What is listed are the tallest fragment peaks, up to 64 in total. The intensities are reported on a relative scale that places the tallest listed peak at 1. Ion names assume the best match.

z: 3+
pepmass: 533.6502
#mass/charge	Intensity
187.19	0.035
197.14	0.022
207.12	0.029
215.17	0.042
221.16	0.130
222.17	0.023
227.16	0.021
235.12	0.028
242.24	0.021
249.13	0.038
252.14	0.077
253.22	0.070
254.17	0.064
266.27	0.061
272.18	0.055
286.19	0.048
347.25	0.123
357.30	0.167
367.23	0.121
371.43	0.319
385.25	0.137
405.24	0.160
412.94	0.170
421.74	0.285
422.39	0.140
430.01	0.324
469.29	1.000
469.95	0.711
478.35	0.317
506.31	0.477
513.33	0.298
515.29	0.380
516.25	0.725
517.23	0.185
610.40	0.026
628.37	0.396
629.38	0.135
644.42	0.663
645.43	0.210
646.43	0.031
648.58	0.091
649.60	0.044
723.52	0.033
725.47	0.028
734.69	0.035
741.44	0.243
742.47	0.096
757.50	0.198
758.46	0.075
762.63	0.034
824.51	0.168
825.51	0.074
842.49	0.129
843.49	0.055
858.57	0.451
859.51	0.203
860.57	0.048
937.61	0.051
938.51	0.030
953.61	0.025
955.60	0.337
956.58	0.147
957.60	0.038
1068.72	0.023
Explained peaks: 242.24 -> y(2)-18; 266.27 -> y(5)^2; 286.19 -> b(2); 347.25 -> y(3); 371.43 -> b(6)^2; 412.94 -> b(7)-18^2; 421.74 -> b(7)^2; 430.01 -> y(8)^2; 469.29 -> b(8)-18^2; 478.35 -> b(8)^2; 513.33 -> y(5)-18; 515.29 -> b(4); 610.40 -> b(5)-18; 628.37 -> b(5); 629.38 -> b(5) isotope; 644.42 -> y(6); 645.43 -> y(6) isotope; 648.58 -> y(12)-18^2; 723.52 -> b(6)-18; 741.44 -> b(6); 742.47 -> b(6) isotope; 757.50 -> y(7); 758.46 -> y(7) isotope; 824.51 -> b(7)-18; 842.49 -> b(7); 843.49 -> b(7) isotope; 858.57 -> y(8); 859.51 -> y(8) isotope; 937.61 -> b(8)-18; 953.61 -> y(9)-18; 955.60 -> b(8); 956.58 -> b(8) isotope; 1068.72 -> b(9)
Call: [Carbamidomethyl]-LDTQLITLLPSSLK 0.50 or LD[Carbamidomethyl]TQLITLLPSSLK 0.25
The fragments leave the site open.
Neutral mass: 1597.929 Da

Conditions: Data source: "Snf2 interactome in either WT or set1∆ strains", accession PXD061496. Species of origin: Saccharomyces cerevisiae. Sample conditions: material: Snf2-GFP affinity purification; extract: GFP nanobody pull-down, in-gel trypsin digest. The protease used was trypsin. Instrument = Orbitrap Fusion. Fragment masses are of low resolution, good to about 0.5 m/z.